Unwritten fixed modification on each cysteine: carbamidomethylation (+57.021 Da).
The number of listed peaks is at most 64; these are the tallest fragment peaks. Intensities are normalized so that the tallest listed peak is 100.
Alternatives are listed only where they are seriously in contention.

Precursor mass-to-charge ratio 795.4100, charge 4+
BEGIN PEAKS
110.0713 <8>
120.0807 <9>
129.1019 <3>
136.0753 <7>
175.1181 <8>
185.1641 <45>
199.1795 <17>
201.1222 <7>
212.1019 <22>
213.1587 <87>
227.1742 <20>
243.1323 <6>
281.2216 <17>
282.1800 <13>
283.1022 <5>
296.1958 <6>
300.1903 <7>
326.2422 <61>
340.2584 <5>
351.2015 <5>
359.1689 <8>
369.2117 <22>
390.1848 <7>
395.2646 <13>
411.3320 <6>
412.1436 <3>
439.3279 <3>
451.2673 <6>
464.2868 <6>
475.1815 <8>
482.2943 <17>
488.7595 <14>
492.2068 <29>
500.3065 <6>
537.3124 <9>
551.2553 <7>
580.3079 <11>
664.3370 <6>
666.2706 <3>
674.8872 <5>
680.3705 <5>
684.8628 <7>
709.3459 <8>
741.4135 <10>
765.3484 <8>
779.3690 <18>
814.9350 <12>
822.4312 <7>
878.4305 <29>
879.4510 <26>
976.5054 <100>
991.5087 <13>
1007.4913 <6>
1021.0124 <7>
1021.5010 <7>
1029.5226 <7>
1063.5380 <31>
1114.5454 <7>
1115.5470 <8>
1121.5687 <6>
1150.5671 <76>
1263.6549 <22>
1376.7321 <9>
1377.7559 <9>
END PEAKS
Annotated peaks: 175.1181 [y1], 451.2673 [y3], 580.3079 [y4], 709.3459 [y5], 822.4312 [y6], 879.4510 [y7], 976.5054 [y8], 488.7595 [y8^2+], 1063.5380 [y9], 1150.5671 [y10], 1263.6549 [y11], 1376.7321 [y12], 741.4135 [y20^3+], 326.2422 [int. VLL], 340.2584 [int. LLL], 439.3279 [int. VLLL], 136.0753 [imm(Y)]
Hits: {"GAEPITADSDPAYSSKVLLLSSPGLEELYR": 0.90}
Formula: C141H224N34O49; Calculated mass: 3177.6081 Da; Mass error: +0.9 ppm; Organism: Homo sapiens; Precursor neutral mass: 3177.611 Da; Order taken from the database: G1-D10, P11-L18, L28-Y29

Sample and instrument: The biological material was derived from Homo sapiens. Precursors were fragmented using HCD.